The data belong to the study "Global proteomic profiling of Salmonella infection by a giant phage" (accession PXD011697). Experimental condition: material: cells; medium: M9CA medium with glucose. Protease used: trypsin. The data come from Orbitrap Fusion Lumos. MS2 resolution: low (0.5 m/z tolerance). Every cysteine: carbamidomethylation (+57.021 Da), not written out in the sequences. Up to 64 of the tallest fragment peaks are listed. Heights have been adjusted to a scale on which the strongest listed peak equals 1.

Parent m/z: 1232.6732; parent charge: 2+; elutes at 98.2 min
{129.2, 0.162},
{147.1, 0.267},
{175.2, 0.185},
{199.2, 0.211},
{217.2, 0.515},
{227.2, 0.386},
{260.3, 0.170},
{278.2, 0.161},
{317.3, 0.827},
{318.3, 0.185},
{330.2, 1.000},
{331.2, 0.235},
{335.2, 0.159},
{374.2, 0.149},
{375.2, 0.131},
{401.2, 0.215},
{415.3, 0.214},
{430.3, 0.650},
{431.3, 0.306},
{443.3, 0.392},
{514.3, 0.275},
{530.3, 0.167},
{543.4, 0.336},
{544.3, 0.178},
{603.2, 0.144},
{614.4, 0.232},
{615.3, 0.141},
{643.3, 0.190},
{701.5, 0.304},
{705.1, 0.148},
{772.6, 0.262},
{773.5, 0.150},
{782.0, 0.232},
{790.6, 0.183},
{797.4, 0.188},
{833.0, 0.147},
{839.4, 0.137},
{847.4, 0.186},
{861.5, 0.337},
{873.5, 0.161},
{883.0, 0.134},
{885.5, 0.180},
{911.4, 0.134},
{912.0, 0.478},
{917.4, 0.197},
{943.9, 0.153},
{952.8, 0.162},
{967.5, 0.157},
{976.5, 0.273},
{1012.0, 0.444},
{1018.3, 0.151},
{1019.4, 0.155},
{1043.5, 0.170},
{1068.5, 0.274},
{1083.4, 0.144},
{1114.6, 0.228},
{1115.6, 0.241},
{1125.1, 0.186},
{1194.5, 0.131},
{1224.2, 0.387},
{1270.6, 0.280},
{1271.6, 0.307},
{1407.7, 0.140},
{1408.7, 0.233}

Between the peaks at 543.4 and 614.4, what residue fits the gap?
Observed difference: 71.0. Matching residue: alanine (A). Residue mass: 71.0.

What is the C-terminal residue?
Lysine, K.

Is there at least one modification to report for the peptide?
No modifications to list.

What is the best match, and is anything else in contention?
SEIIAETGAGQHGVASALASALLGLK
Assignment confidence: almost certain

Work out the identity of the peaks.
147.1 → y1
260.3 → y2
317.3 → y3
430.3 → y4
543.4 → y5
614.4 → y6
701.5 → y7
772.6 → y8
885.5 → y9
1043.5 → y11
1114.6 → y12
1012.0 → y22++
217.2 → b2
330.2 → b3
443.3 → b4
514.3 → b5
643.3 → b6
1194.5 → b12
790.6 → b17++
129.2 → y1-H2O
415.3 → a4
773.5 → y8 13C

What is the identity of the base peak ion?
It is b3 at m/z 330.2: the first 3 residues (SEI), charge 1+.

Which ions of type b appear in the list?
b2, b3, b4, b5, b6, b12 and b17.